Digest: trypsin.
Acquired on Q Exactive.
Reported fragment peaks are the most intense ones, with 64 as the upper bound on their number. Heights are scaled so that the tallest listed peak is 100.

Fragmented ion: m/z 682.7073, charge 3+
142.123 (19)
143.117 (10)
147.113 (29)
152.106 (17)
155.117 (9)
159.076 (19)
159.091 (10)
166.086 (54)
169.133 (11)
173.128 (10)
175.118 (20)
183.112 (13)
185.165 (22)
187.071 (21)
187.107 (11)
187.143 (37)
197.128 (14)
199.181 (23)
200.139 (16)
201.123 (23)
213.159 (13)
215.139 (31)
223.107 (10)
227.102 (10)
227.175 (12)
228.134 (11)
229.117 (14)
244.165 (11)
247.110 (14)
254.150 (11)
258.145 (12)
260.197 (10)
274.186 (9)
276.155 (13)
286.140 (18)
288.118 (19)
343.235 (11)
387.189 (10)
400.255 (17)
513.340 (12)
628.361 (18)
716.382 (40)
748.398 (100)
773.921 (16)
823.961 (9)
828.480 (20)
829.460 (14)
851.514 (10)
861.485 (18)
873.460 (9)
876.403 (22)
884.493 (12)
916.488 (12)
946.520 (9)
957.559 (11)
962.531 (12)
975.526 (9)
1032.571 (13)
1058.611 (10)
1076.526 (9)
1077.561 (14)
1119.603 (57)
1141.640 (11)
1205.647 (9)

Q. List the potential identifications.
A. LTGEVLDIM[Oxidation]TKLPETIEK (0.99)

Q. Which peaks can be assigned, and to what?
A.
- y1, 147.11
- a2, 187.14
- b2-H2O, 197.13
- b2, 215.14
- a3, 244.17
- b3-H2O, 254.15
- y2-H2O, 258.15
- y2, 276.16
- int GEV, 286.14
- int TGE, 288.12
- int TKL, 343.24
- int TGEV, 387.19
- y6, 716.38
- y13++, 773.92
- y7, 829.46
- y16-CH4SO++, 884.49
- y16++, 916.49
- y8, 957.56
- y9, 1058.61
- y10-CH4SO, 1141.64
- y10, 1205.65

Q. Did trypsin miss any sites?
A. Yes, 1; the enzyme did not cut after K11.

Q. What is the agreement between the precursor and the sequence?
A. Error +1.7 ppm vs. calculated m/z 682.7061.

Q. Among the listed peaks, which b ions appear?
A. b2.

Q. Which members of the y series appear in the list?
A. y1, y2, y6, y7, y8, y9, y10, y13 and y16.